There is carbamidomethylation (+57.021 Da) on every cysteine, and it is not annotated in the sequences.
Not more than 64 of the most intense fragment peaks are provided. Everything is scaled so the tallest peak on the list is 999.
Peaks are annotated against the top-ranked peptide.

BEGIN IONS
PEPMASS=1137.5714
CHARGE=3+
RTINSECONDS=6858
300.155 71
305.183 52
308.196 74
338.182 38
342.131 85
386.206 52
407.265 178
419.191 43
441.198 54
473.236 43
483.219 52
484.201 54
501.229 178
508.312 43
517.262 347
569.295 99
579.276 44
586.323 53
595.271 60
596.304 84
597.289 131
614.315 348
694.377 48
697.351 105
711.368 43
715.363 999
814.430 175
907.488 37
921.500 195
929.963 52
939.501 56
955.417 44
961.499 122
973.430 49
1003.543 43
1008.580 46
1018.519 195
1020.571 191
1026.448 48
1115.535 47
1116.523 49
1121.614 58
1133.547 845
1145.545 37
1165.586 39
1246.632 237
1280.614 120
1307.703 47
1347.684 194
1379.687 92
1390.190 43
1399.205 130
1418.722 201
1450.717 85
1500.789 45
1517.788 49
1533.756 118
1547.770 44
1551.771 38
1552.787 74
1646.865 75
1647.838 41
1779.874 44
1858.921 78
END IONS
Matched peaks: 715.36 y7, 1133.55 y11, 614.32 b6, 517.26 y5, 1246.63 y12, 1418.72 y14, 921.50 b9, 1018.52 y10, 1347.68 y13, 1020.57 b10, 501.23 b5, 407.27 internal PPIV, 814.43 y8, 597.29 b6-NH3, 1399.21 y27 2+, 961.50 y9, 697.35 y7-H2O, 342.13 internal PED, 596.30 b6-H2O, 1858.92 y18, 1552.79 b15, 308.20 internal LPP, 300.16 b3, 1121.61 b11, 484.20 b5-NH3, 441.20 internal PEDV, 586.32 a6, 929.96 y18 2+, 386.21 internal ASNL, 305.18 y3, 483.22 b5-H2O, 1116.52 y11-NH3, 1517.79 y15, 1307.70 b12, 1115.54 y11-H2O, 1547.77 y30-NH3 2+, 1390.19 y27-H2O 2+, 473.24 a5, 1003.54 b10-NH3, 419.19 internal DGFV, 711.37 b7, 508.31 internal PPIVT, 1145.55 y22 2+
Assignment: LDASNLPPIVTWGTSPEDVATIDGFVPTPDSAK
Conf.: very high
Runners-up: -
Formula: C153H236N36O52
Theoretical neutral mass: 3409.6929 Da
Matched intensity: 83%
Protein match: 3-isopropylmalate dehydratase large subunit (leuC, A0A3G8M3T5)
Precursor neutral mass: 3409.692 Da
Order not shown by the fragments: L1-A3, S4-N5, P8-I9, G13-S15, P16-D18, P27-T28, P29-D30, S31-K33

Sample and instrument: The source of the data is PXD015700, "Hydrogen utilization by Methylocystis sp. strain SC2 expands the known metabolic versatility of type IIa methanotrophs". Source organism: Methylocystis hydrogenophila. Conditions of this sample: strain: SC2; material: cells. Peptides were produced with trypsin as the protease. Spectra from Q Exactive.